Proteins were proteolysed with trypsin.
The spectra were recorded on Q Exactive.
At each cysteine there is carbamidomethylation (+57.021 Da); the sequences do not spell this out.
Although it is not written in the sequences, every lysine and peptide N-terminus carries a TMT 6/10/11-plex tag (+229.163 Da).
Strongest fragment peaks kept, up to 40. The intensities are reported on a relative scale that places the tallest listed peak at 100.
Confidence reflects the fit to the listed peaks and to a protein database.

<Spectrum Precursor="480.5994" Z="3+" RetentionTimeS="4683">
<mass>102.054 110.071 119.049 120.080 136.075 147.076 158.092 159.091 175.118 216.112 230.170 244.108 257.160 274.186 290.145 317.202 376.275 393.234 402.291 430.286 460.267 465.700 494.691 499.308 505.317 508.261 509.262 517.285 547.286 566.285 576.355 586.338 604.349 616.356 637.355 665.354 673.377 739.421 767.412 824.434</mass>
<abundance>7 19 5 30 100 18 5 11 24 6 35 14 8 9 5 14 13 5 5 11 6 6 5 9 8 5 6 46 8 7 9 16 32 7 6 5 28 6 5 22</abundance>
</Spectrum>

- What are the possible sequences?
  1. SLSSYGVGWVR	0.99

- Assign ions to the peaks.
  - 136.075: imm. Y
- 517.285: y(4)+
- 230.170: whole tag
- 604.349: b(4)+
- 673.377: y(6)+
- 175.118: y(1)+
- 824.434: b(6)+
- 586.338: b(4)-H2O+
- 244.108: int(GW)
- 317.202: b(1)+
- 430.286: b(2)+
- 159.091: imm. W
- 576.355: a(4)+
- 499.308: b(3)-H2O+
- 274.186: y(2)+
- 257.160: y(2)-NH3+
- 616.356: y(5)+
- 460.267: y(3)+
- 739.421: a(5)+
- 216.112: int(GW-CO)
- 402.291: a(2)+
- 158.092: y(1)-NH3+
- 767.412: b(5)+

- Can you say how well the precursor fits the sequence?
  Theory gives m/z 480.5997; the error is then -0.5 ppm.

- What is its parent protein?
  Ig heavy chain variable region (A0A6B9SE10), residues 28 to 38; number of other genes with the same peptide: 2.

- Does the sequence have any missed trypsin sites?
  Zero.

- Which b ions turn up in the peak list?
  b1, b2, b4, b5 and b6.